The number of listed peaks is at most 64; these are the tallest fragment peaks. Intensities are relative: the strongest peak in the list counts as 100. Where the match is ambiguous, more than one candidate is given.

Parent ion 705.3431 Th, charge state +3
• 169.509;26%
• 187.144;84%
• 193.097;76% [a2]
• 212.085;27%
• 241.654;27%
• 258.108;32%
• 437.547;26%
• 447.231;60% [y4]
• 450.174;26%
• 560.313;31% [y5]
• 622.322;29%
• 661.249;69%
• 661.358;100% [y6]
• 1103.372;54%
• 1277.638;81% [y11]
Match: GYTDNTGKPEYNLTLSGQR
Chance of being right: 0.60
Could also be: -

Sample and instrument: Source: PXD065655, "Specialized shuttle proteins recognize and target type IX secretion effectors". The sample analysed here came from Flavobacterium johnsoniae. The enzyme used for digestion was trypsin. Data acquired on Q Exactive Plus. The peak lists were processed by MaxQuant, which moves fragments of known charge to their 1+ m/z.